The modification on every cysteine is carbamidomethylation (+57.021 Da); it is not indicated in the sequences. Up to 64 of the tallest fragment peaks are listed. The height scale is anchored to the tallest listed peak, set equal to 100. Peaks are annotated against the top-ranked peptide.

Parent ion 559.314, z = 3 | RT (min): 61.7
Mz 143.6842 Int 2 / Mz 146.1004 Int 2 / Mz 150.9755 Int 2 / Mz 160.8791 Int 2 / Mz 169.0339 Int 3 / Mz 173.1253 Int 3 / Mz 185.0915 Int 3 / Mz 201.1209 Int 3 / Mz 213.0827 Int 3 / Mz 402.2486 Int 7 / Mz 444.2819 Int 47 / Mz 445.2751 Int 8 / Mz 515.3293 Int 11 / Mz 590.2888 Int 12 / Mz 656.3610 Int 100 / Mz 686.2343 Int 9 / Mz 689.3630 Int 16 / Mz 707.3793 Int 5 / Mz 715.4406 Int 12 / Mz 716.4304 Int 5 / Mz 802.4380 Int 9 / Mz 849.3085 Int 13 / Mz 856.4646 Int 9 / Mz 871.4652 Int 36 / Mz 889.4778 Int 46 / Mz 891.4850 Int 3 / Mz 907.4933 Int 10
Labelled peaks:
* 444.2819 = y4
* 656.3610 = y6
* 856.4646 = y8
* 716.4304 = y13^2
* 707.3793 = b6
* 907.4933 = b8
* 590.2888 = b5-H2O
* 689.3630 = b6-H2O
* 802.4380 = b7-H2O
* 889.4778 = b8-H2O
* 185.0915 = int PS
Match: EDLIHVLSLPDPSIK (confidence 0.90)
Explained intensity: 69%
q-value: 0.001
Protein's organism: Drosophila melanogaster

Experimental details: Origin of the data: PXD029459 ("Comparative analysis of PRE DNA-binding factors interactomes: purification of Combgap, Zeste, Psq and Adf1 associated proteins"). Sample origin: Drosophila melanogaster. Affinity purification coupled to mass spectrometry was used to identify proteins associated with four Polycomb Response Element DNA-binding factors (Combgap, Psq, Zeste and Adf1) in Drosophila. Nuclear extracts from S2 cells were immunoprecipitated with polyclonal antibodies against each factor or with non-immune rabbit IgG as a control, each in triplicate. Conditions of this sample: strain: S2 cells; material: nuclear extract; extract: immunoprecipitation eluate. The sample was digested using trypsin. Recorded on Orbitrap Fusion Lumos.